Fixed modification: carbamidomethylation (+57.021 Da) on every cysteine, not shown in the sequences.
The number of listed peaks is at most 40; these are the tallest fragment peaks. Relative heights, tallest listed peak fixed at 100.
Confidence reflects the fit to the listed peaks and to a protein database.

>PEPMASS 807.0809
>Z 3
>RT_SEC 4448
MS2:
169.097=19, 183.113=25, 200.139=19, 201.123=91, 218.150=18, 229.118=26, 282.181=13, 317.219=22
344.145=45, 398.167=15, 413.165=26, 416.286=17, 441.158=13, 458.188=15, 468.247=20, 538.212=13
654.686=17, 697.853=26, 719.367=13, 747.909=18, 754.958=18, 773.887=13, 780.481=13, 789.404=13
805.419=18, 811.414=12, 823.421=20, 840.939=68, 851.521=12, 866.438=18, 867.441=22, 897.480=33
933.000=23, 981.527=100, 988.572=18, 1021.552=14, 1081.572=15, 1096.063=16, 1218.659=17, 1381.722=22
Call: N(deam)IDNPAIADIYTEHAHQVVVAK
ID confidence: strong
Modifications: deamidation on N1 | Mass error: +1.2 ppm | Intensity explained: 71% | Cleavages seen: 14 of 21 | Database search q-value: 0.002 | Taxon: Mus musculus | Neutral mass: 2418.221 Da
Assignments: y2 = 218.150, y3 = 317.219, y4 = 416.286, y9 = 988.572, y11 = 1218.659, y12 = 1381.722, y13^2 = 747.909, y14^2 = 805.419, y15^2 = 840.939, y16^2 = 897.480, y17^2 = 933.000, y18^2 = 981.527, y20^2 = 1096.063, b2 = 229.118, b3 = 344.145, b4 = 458.188, y2-18 = 200.139, b4-17 = 441.158, b5-17 = 538.212, a2 = 201.123, int PA = 169.097, int PAI = 282.181, int DNPA = 398.167, int PAIAD = 468.247

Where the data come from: Origin (species): Mus musculus. The sample: strain: C57BL/6; material: jejunum enterocytes. Protein digestion was performed with trypsin. Peptide fragmentation: HCD.